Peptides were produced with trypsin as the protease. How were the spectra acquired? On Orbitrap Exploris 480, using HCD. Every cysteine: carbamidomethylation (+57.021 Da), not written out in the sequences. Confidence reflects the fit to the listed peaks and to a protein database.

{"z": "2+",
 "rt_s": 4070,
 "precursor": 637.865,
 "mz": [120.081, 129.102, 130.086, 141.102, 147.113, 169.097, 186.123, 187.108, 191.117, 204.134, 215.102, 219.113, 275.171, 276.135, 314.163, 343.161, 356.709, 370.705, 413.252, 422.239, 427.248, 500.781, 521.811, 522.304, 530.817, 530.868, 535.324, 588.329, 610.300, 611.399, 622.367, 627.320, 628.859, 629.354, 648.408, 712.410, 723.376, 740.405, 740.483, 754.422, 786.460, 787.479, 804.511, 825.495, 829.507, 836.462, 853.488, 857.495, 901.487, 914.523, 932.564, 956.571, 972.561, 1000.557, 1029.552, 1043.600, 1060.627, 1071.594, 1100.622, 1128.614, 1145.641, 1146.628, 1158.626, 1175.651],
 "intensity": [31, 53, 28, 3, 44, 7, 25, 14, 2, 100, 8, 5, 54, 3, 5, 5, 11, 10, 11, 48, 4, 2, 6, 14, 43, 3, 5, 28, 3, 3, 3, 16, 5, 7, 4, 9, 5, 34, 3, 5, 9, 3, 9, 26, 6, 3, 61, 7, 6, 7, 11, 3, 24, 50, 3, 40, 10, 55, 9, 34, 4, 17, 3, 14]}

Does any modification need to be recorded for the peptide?
No modification to report.

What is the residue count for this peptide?
Residues: 11.

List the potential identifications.
VDQQRLIFAGK, 99%

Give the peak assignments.
204.134 y2 | 853.488 b7 | 1071.594 b9 | 275.171 y3 | 129.102 y1-18 | 1000.557 b8 | 422.239 y4 | 147.113 y1 | 530.817 y9^2 | 1043.600 y9-17 | 1128.614 b10 | 740.405 b6 | 120.081 imm. F | 588.329 y10^2 | 130.086 y1-17 | 825.495 a7 | 186.123 y2-18 | 972.561 a8 | 627.320 b5 | 187.108 a2 | 522.304 y9-17^2 | 1175.651 y10 | 932.564 y8 | 370.705 b6^2 | 1060.627 y9 | 712.410 a6 | 1100.622 a10 | 804.511 y7 | 215.102 b2 | 629.354 precursor-17^2 | 219.113 internal-FA | 535.324 y5 | 628.859 precursor-18^2 | 723.376 b6-17 | 343.161 b3 | 314.163 b5^2 | 648.408 y6 | 427.248 b7^2 | 276.135 internal-FAG | 787.479 y7-17 | 836.462 b7-17 | 1158.626 y10-17 | 500.781 b8^2 | 191.117 internal-FA-28